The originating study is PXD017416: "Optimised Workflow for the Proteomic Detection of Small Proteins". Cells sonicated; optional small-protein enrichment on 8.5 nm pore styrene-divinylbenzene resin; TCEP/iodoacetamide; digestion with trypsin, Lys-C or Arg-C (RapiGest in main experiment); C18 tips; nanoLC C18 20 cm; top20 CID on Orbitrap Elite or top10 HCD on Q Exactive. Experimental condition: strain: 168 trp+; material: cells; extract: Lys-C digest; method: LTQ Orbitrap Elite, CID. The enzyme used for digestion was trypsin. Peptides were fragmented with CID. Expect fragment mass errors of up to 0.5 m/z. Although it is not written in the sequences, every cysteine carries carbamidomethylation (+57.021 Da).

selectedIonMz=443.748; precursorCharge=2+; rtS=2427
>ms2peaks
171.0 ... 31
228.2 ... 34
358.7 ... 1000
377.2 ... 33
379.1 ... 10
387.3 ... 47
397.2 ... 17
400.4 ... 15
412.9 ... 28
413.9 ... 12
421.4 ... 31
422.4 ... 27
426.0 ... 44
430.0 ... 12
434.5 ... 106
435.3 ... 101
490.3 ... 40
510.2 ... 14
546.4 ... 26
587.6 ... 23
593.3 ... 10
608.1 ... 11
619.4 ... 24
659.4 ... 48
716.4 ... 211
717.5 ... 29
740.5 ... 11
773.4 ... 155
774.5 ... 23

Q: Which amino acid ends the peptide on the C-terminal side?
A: K, lysine.

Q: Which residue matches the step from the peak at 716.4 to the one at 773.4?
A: The separation is 57.0, consistent with glycine (G) at residue mass 57.0.

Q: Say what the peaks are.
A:
- 377.2: y3
- 490.3: y4
- 619.4: y5
- 716.4: y6
- 358.7: y6^2
- 773.4: y7
- 387.3: y7^2
- 171.0: b2
- 397.2: b4
- 740.5: b7
- 593.3: b6-H2O
- 434.5: precursor-H2O^2
- 717.5: y6 isotope
- 774.5: y7 isotope

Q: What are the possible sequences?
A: LGPELTEK
Assignment confidence: confident, 99%